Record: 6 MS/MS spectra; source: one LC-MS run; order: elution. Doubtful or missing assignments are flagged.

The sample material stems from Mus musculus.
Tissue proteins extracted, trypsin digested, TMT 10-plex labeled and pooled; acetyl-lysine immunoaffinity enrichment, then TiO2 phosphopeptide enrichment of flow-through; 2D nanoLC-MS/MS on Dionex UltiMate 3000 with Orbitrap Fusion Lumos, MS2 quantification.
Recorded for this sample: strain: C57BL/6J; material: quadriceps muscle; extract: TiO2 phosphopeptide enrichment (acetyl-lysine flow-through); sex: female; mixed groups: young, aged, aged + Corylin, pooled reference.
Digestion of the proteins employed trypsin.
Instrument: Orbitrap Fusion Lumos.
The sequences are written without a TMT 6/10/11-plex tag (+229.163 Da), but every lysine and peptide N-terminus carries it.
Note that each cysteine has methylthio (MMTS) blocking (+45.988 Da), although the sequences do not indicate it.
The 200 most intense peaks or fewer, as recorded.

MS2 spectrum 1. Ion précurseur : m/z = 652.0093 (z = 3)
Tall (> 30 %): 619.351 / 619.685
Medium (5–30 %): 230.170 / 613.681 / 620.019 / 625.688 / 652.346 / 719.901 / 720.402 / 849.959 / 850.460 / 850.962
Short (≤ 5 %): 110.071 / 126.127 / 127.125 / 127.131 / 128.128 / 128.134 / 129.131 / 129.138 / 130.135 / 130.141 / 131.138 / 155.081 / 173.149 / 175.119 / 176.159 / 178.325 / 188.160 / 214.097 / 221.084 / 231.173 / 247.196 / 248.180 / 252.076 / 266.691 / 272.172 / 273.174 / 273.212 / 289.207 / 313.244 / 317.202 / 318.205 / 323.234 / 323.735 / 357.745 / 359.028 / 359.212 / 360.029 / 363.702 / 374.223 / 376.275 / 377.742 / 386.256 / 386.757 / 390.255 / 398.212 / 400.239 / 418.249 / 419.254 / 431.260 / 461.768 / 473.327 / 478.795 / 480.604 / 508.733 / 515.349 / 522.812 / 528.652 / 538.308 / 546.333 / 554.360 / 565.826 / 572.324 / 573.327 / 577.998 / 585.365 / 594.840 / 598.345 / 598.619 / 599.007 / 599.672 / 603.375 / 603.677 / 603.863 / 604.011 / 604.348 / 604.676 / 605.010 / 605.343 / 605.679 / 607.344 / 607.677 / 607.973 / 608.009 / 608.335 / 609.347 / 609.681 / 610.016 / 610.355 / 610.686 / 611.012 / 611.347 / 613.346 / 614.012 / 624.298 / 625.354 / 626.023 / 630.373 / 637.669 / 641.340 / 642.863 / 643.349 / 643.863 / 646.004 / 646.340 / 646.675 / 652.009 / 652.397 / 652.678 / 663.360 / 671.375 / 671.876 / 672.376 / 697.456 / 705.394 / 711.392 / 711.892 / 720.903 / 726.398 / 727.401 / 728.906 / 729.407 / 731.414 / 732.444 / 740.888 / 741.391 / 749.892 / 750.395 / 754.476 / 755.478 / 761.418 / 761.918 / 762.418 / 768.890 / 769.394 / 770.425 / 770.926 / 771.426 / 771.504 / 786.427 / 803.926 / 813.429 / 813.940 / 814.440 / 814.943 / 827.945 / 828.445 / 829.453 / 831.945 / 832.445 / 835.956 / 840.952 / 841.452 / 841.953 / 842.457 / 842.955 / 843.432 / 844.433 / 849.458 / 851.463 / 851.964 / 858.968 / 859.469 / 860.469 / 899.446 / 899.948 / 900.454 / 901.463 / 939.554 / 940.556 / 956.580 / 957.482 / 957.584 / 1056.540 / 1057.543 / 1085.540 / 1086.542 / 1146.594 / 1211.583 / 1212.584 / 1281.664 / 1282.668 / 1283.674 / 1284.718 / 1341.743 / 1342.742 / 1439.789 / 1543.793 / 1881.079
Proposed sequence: STPGPGSSGQGS[Phospho]LRK
Chance of being right: 50%
Could also be: STPGPGSS[Phospho]GQGSLRK 45%
Assignments for the first candidate: 126.127 = tag reporter, 127.125 = tag reporter, 127.131 = tag reporter, 128.128 = tag reporter, 128.134 = tag reporter, 129.131 = tag reporter, 129.138 = tag reporter, 130.135 = tag reporter, 130.141 = tag reporter, 131.138 = tag reporter, 230.170 = intact tag, 231.173 = intact tag iso1, 266.691 = y2++, 289.207 = a1, 317.202 = b1, 318.205 = b1 iso1, 323.234 = y3++, 323.735 = y3++ iso1, 357.745 = y4-H3PO4++, 376.275 = y1, 386.256 = y5-H3PO4++, 386.757 = y5-H3PO4++ iso1, 390.255 = a2, 400.239 = b2-H2O, 418.249 = b2, 419.254 = b2 iso1, 478.795 = y7-H3PO4++, 515.349 = y2-NH3, 565.826 = y9-H3PO4++, 572.324 = b4, 573.327 = b4 iso1, 619.351 = precursor-H3PO4+++, 642.863 = y11-H3PO4++, 646.004 = precursor-H2O+++, 646.340 = precursor-NH3+++, 646.675 = precursor-NH3+++ iso1, 652.009 = precursor+++, 671.375 = y12-H3PO4++, 671.876 = y12-H3PO4++ iso1, 672.376 = y12-H3PO4++ iso2, 719.901 = y13-H3PO4++, 720.402 = y13-H3PO4++ iso1, 720.903 = y13-H3PO4++ iso2, 726.398 = b6, 727.401 = b6 iso1, 740.888 = b14-H3PO4++, 741.391 = b14-H3PO4++ iso1, 768.890 = y13++, 769.394 = y13++ iso1, 770.425 = y14-H3PO4++, 771.504 = y5-H3PO4, 813.429 = b7, 900.454 = b8, 901.463 = b8 iso1, 956.580 = y7-H3PO4, 957.482 = b9, 957.584 = y7-H3PO4 iso1, 1057.543 = a10, 1085.540 = b10, 1086.542 = b10 iso1, 1211.583 = b12-H3PO4, 1212.584 = b12-H3PO4 iso1, 1284.718 = y11-H3PO4, 1341.743 = y12-H3PO4, 1342.742 = y12-H3PO4 iso1

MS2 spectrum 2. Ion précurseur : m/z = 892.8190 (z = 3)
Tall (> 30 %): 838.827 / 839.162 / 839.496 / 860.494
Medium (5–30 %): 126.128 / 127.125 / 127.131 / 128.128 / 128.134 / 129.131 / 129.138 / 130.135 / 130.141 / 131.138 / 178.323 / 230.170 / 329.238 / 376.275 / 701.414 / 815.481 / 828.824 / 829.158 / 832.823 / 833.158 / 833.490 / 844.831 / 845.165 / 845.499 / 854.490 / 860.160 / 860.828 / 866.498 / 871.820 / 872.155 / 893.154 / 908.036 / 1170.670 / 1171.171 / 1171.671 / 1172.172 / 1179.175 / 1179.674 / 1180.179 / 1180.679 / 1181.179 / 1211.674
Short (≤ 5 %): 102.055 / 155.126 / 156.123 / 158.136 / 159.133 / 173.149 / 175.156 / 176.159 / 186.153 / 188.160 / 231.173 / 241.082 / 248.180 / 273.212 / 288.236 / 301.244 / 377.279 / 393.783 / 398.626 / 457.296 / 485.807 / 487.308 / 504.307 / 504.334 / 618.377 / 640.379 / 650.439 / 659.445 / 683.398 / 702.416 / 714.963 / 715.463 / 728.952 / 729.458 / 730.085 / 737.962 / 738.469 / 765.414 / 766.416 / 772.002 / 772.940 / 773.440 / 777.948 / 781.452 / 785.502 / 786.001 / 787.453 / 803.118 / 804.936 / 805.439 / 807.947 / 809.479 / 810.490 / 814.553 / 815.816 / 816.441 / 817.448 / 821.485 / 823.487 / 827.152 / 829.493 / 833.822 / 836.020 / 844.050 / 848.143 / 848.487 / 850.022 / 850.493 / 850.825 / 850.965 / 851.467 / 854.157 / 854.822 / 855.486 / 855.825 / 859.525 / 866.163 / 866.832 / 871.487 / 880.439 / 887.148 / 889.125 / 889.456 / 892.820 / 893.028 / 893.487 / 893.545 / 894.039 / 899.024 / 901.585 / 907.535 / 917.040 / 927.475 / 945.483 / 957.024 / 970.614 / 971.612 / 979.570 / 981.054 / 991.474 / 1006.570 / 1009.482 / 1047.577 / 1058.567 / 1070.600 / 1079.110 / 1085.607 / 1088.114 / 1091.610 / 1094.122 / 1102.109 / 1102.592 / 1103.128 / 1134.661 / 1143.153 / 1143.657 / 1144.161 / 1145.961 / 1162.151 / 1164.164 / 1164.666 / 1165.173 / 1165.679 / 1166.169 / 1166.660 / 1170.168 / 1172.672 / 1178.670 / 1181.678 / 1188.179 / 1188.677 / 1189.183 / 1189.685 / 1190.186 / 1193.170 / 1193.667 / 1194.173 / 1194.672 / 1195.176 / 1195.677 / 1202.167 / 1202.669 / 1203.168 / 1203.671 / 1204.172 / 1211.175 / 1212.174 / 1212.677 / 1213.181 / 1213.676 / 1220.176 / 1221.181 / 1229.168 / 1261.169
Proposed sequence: VQKSS[Phospho]KELEDM[Oxidation]NQK
Chance of being right: 80%
Could also be: VQKS[Phospho]SKELEDM[Oxidation]NQK 10%
Assignments for the first candidate: 102.055 = Imm-E, 126.128 = tag reporter, 127.125 = tag reporter, 127.131 = tag reporter, 128.128 = tag reporter, 128.134 = tag reporter, 129.131 = tag reporter, 129.138 = tag reporter, 130.135 = tag reporter, 130.141 = tag reporter, 131.138 = tag reporter, 230.170 = intact tag, 231.173 = intact tag iso1, 301.244 = a1, 329.238 = b1, 376.275 = y1, 377.279 = y1 iso1, 457.296 = b2, 485.807 = b5-H3PO4++, 487.308 = y2-NH3, 504.334 = y2, 618.377 = y3, 701.414 = y4-CH4SO, 702.416 = y4-CH4SO iso1, 728.952 = b7-H3PO4++, 729.458 = b7-H3PO4++ iso1, 765.414 = y4, 766.416 = y4 iso1, 772.940 = y9-CH4SO++, 773.440 = y9-CH4SO++ iso1, 777.948 = b7++, 785.502 = b8-H3PO4++, 786.001 = b8-H3PO4++ iso1, 804.936 = y9++, 805.439 = y9++ iso1, 814.553 = b3, 816.441 = y5-CH4SO, 817.448 = y5-CH4SO iso1, 850.022 = b9-H3PO4++, 860.160 = precursor-H3PO4+++, 871.487 = precursor-CH4SO+++, 880.439 = y5, 887.148 = precursor-NH3+++, 892.820 = precursor+++, 893.154 = precursor+++ iso1, 893.487 = precursor+++ iso2, 901.585 = b4, 907.535 = b10-H3PO4++, 908.036 = b10-H3PO4++ iso1, 945.483 = y6-CH4SO, 970.614 = b5-H3PO4, 971.612 = b5-H3PO4 iso1, 981.054 = b11-H3PO4++, 991.474 = y6-H2O, 1009.482 = y6, 1058.567 = y7-CH4SO, 1102.109 = b13-H3PO4++

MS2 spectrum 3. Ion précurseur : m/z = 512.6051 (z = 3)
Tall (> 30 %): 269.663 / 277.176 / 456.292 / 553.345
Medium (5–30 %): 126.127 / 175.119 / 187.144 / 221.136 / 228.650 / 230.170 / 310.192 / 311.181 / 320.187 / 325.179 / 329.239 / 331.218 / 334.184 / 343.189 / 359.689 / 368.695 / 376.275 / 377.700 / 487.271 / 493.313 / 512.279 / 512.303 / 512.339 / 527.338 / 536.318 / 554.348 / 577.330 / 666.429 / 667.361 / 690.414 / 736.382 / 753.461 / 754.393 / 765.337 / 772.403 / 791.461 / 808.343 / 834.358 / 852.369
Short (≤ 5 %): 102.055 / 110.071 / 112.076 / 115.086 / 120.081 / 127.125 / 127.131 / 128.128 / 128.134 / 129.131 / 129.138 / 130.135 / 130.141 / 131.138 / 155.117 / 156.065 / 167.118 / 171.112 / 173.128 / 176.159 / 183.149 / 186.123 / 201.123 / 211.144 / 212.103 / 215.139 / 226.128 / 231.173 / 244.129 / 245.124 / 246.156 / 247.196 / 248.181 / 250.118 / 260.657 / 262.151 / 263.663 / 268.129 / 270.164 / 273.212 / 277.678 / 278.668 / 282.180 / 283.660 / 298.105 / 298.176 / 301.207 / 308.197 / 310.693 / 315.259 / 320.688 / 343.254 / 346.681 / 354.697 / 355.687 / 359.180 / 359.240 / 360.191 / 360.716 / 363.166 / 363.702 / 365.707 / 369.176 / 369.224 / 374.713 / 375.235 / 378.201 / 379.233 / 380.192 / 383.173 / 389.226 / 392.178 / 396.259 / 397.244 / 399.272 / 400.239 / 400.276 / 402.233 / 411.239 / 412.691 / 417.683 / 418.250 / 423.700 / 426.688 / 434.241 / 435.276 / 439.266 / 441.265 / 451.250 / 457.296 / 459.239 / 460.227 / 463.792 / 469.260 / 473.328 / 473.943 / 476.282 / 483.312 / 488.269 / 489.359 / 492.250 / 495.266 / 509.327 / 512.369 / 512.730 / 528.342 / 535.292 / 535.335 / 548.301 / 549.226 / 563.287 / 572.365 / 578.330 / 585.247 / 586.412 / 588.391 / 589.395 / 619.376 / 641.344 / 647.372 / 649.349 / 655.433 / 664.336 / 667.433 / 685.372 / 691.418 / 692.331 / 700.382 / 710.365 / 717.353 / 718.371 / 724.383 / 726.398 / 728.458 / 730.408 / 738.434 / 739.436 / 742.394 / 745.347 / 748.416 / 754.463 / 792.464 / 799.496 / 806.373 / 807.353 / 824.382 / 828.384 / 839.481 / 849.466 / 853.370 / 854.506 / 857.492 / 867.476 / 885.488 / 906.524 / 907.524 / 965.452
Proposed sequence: TSS[Phospho]PTSLPPLAR
Chance of being right: 65%
Could also be: TS[Phospho]SPTSLPPLAR 30%
Assignments for the first candidate: 126.127 = tag reporter, 127.125 = tag reporter, 127.131 = tag reporter, 128.128 = tag reporter, 128.134 = tag reporter, 129.131 = tag reporter, 129.138 = tag reporter, 130.135 = tag reporter, 130.141 = tag reporter, 131.138 = tag reporter, 173.128 = internal SL-CO, 175.119 = y1, 183.149 = internal LP-CO, 201.123 = internal SL, 211.144 = internal LP, 228.650 = y4++, 230.170 = intact tag, 231.173 = intact tag iso1, 246.156 = y2, 277.176 = y5++, 277.678 = y5++ iso1, 282.180 = internal PLA, 298.176 = internal SLP, 308.197 = internal LPP, 331.218 = b1, 359.240 = y3, 379.233 = internal PPLA, 400.239 = b2-H2O, 418.250 = b2, 439.266 = y4-NH3, 456.292 = y4, 457.296 = y4 iso1, 476.282 = y9++, 487.271 = b3-H3PO4, 488.269 = b3-H3PO4 iso1, 536.318 = y5-NH3, 553.345 = y5, 554.348 = y5 iso1, 585.247 = b3, 666.429 = y6, 667.433 = y6 iso1, 685.372 = b5-H3PO4, 753.461 = y7, 754.463 = y7 iso1, 765.337 = b5-H2O, 772.403 = b6-H3PO4, 852.369 = b6-H2O, 853.370 = b6-H2O iso1, 854.506 = y8, 885.488 = b7-H3PO4, 965.452 = b7-H2O

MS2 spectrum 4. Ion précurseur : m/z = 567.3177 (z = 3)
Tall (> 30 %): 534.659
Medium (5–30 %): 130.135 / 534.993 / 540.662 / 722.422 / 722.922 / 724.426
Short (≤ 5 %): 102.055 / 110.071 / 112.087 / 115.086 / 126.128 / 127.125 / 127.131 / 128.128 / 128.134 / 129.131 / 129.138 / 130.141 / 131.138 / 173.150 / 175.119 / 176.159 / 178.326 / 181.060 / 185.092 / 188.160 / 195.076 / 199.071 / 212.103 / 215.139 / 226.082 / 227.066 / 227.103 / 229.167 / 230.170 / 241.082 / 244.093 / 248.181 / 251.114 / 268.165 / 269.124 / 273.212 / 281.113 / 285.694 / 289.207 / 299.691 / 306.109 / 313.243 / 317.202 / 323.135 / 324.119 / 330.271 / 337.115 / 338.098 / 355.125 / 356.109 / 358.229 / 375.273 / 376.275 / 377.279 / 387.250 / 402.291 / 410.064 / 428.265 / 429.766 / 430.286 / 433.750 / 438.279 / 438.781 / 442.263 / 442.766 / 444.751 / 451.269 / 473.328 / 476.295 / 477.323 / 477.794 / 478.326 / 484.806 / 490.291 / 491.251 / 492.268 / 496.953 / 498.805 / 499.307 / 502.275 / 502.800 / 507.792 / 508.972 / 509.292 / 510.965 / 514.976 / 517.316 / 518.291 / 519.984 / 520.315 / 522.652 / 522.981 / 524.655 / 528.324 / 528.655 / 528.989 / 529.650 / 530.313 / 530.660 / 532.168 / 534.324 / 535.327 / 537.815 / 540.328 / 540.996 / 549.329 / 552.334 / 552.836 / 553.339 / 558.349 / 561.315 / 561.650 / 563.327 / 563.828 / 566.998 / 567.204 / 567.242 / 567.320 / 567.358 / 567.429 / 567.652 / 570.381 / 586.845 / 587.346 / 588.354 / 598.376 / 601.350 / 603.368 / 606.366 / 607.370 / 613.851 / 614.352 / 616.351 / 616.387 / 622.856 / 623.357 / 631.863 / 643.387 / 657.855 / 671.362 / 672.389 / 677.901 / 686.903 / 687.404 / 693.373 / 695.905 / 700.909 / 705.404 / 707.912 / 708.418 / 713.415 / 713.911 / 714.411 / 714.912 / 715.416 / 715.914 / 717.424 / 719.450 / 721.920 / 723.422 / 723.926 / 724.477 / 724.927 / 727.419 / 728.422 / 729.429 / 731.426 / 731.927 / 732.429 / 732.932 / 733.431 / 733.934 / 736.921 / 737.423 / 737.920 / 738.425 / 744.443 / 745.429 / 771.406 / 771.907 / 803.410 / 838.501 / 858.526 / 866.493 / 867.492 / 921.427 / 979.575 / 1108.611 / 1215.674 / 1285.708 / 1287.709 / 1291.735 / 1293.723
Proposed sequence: S[Phospho]LSVERLETK
Chance of being right: 60%
Could also be: SLS[Phospho]VERLETK 40%
Assignments for the first candidate: 102.055 = Imm-E, 112.087 = Imm-R-NH3, 126.128 = tag reporter, 127.125 = tag reporter, 127.131 = tag reporter, 128.128 = tag reporter, 128.134 = tag reporter, 129.131 = tag reporter, 129.138 = tag reporter, 130.135 = tag reporter, 130.141 = tag reporter, 131.138 = tag reporter, 230.170 = intact tag, 376.275 = y1, 377.279 = y1 iso1, 429.766 = y5-NH3++, 438.279 = y5++, 438.781 = y5++ iso1, 442.263 = b6-H3PO4++, 442.766 = b6-H3PO4++ iso1, 477.323 = y2, 478.326 = y2 iso1, 491.251 = b6++, 498.805 = b7-H3PO4++, 499.307 = b3-H3PO4, 502.800 = y6++, 534.659 = precursor-H3PO4+++, 534.993 = precursor-H3PO4+++ iso1, 535.327 = precursor-H3PO4+++ iso2, 552.334 = y7++, 552.836 = y7++ iso1, 553.339 = y7++ iso2, 561.315 = precursor-H2O+++, 561.650 = precursor-H2O+++ iso1, 563.327 = b8-H3PO4++, 563.828 = b8-H3PO4++ iso1, 567.320 = precursor+++, 567.652 = precursor+++ iso1, 586.845 = y8-H2O++, 587.346 = y8-H2O++ iso1, 588.354 = y3-H2O, 598.376 = b4-H3PO4, 606.366 = y3, 607.370 = y3 iso1, 613.851 = b9-H3PO4++, 614.352 = b9-H3PO4++ iso1, 643.387 = y9-H2O++, 719.450 = y4, 727.419 = b5-H3PO4, 728.422 = b5-H3PO4 iso1, 729.429 = b5-H3PO4 iso2, 858.526 = y5-NH3

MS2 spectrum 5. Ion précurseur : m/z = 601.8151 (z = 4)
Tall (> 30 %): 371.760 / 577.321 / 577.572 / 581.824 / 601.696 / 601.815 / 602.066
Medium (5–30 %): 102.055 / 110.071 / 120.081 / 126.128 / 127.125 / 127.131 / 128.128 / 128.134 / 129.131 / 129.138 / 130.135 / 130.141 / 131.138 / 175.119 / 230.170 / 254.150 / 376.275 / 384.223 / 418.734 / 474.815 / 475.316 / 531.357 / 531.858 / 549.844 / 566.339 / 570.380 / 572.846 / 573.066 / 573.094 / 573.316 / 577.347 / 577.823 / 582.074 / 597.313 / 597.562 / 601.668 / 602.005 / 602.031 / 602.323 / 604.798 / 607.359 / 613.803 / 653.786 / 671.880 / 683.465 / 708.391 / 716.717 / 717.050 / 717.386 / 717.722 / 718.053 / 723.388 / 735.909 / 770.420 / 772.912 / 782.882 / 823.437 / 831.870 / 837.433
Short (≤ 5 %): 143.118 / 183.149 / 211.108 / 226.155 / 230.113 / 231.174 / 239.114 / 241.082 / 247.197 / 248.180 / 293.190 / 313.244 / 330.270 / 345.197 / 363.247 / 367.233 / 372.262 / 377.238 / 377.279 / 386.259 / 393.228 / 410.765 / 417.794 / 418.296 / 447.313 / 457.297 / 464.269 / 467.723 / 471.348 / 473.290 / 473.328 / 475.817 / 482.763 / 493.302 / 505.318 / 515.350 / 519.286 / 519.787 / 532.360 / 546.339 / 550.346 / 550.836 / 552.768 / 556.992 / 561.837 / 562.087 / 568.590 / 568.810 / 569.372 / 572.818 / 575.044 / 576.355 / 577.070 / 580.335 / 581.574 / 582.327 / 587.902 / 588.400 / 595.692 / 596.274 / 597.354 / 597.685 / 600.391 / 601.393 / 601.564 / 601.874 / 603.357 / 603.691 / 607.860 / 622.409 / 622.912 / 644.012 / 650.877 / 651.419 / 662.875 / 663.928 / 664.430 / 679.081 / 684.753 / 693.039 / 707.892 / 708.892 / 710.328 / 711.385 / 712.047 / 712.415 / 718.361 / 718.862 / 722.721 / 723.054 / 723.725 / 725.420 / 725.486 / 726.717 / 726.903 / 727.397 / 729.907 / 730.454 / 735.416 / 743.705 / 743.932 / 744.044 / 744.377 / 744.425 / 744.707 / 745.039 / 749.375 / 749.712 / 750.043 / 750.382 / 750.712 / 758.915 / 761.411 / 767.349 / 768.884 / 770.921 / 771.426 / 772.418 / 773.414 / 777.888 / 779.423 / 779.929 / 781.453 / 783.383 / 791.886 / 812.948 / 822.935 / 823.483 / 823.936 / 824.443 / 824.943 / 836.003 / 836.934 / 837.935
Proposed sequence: FSFRS[Phospho]QEDLNEPIKR
Chance of being right: 99%
PTMs: phosphorylation on S5 | Mass error: -1.7 ppm | Matched intensity: 46%
Assignments: 102.055 = Imm-E, 120.081 = Imm-F, 126.128 = tag reporter, 127.125 = tag reporter, 127.131 = tag reporter, 128.128 = tag reporter, 128.134 = tag reporter, 129.131 = tag reporter, 129.138 = tag reporter, 130.135 = tag reporter, 130.141 = tag reporter, 131.138 = tag reporter, 175.119 = y1, 230.170 = intact tag, 231.174 = intact tag iso1, 363.247 = y4-NH3++, 371.760 = y4++, 372.262 = y4++ iso1, 377.238 = b1, 384.223 = b4++, 418.734 = b5-H3PO4++, 464.269 = b2, 467.723 = b5++, 482.763 = b6-H3PO4++, 493.302 = y6++, 515.350 = y2-NH3, 549.844 = y7++, 550.346 = y7++ iso1, 577.321 = precursor-H3PO4++++, 577.572 = precursor-H3PO4++++ iso1, 577.823 = precursor-H3PO4++++ iso2, 596.274 = b7++, 597.313 = precursor-H2O++++, 597.562 = precursor-NH3++++, 601.815 = precursor++++, 604.798 = b8-H3PO4++, 607.359 = y8++, 607.860 = y8++ iso1, 653.786 = b8++, 662.875 = y9-H2O++, 671.880 = y9++, 710.328 = b9++, 718.361 = b10-H3PO4++, 718.862 = b10-H3PO4++ iso1, 725.486 = y4-NH3, 726.903 = y10-H2O++, 727.397 = y10-NH3++, 735.909 = y10++, 767.349 = b10++, 770.420 = y11-H3PO4++, 770.921 = y11-H3PO4++ iso1, 771.426 = y11-H3PO4++ iso2, 782.882 = b11-H3PO4++, 783.383 = b11-H3PO4++ iso1, 831.870 = b11++

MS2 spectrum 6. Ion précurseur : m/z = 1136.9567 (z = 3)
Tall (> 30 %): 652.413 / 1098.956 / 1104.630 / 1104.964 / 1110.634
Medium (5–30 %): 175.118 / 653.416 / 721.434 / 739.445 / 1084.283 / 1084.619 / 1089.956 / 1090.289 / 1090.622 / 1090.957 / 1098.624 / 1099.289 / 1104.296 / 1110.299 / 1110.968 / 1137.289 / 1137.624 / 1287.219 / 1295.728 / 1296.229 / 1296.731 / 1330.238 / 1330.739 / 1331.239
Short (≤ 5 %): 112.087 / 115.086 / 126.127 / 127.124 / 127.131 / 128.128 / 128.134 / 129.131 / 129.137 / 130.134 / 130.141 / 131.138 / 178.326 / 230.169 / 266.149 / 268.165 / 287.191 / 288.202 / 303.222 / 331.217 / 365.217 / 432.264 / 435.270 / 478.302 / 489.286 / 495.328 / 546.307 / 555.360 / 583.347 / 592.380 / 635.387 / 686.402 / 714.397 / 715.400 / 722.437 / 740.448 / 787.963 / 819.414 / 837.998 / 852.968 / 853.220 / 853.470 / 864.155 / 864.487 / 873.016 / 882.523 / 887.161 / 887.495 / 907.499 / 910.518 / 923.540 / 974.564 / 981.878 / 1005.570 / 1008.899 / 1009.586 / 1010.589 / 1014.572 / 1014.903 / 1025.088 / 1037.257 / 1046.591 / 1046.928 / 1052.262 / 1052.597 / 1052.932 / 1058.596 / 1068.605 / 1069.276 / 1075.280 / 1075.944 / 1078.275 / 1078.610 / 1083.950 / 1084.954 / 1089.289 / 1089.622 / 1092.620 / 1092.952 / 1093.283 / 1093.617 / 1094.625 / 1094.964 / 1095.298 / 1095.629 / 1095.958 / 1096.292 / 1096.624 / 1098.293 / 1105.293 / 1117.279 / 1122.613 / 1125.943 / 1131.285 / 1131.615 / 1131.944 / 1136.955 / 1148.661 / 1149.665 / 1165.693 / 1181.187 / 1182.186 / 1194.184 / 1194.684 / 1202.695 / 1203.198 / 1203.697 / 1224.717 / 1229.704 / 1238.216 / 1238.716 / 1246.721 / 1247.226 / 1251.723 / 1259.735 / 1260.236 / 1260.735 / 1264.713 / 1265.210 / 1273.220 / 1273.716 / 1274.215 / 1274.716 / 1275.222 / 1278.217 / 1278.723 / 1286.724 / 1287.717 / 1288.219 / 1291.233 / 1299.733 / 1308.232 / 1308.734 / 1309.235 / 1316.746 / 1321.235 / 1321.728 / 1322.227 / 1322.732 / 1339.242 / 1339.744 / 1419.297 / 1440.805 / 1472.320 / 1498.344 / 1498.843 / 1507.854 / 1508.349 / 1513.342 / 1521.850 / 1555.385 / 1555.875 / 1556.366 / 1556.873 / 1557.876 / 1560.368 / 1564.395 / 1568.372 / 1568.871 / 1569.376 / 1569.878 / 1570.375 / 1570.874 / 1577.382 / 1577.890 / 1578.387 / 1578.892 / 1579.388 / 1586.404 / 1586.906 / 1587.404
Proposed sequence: TTGGPAPVVRPAIAGVATTTSLRADS[Phospho]PPAVIR
Chance of being right: 99%
PTMs: phosphorylation on S26 | Mass error: -0.3 ppm | Matched intensity: 35%
Assignments: 112.087 = Imm-R-NH3, 126.127 = tag reporter, 127.124 = tag reporter, 127.131 = tag reporter, 128.128 = tag reporter, 128.134 = tag reporter, 129.131 = tag reporter, 129.137 = tag reporter, 130.134 = tag reporter, 130.141 = tag reporter, 131.138 = tag reporter, 175.118 = y1, 230.169 = intact tag, 266.149 = internal PAP, 268.165 = internal APV, 288.202 = y2, 303.222 = a1, 331.217 = b1, 365.217 = internal PAPV, 432.264 = b2, 478.302 = internal PPAVI, 489.286 = b3, 546.307 = b4, 555.360 = y5, 583.347 = b10++, 635.387 = y6-NH3, 652.413 = y6, 653.416 = y6 iso1, 686.402 = a6, 714.397 = b6, 715.400 = b6 iso1, 721.434 = y7-H3PO4, 722.437 = y7-H3PO4 iso1, 787.963 = b15++, 819.414 = y7, 873.016 = b17++, 882.523 = a8, 907.499 = y9-H3PO4, 910.518 = b8, 923.540 = b18++, 1009.586 = b9, 1010.589 = b9 iso1, 1104.296 = precursor-H3PO4+++, 1131.285 = precursor-NH3+++, 1131.615 = precursor-NH3+++ iso1, 1131.944 = precursor-NH3+++ iso2, 1136.955 = precursor+++, 1148.661 = b10-NH3, 1149.665 = b10-NH3 iso1, 1165.693 = b10, 1194.184 = b23-NH3++, 1194.684 = b23-NH3++ iso1, 1202.695 = b23++, 1203.198 = b23++ iso1, 1203.697 = b23++ iso2, 1229.704 = b24-NH3++, 1238.216 = b24++, 1238.716 = b24++ iso1, 1286.724 = b25-H2O++, 1287.219 = b25-NH3++, 1287.717 = b25-NH3++ iso1, 1288.219 = b25-NH3++ iso2, 1295.728 = b25++, 1296.229 = b25++ iso1, 1296.731 = b25++ iso2, 1316.746 = b12-NH3, 1330.238 = b26-H3PO4++, 1330.739 = b26-H3PO4++ iso1, 1331.239 = b26-H3PO4++ iso2, 1568.871 = b31-H3PO4++, 1569.376 = b31-H3PO4++ iso1, 1569.878 = b31-H3PO4++ iso2, 1570.375 = b31-H3PO4++ iso3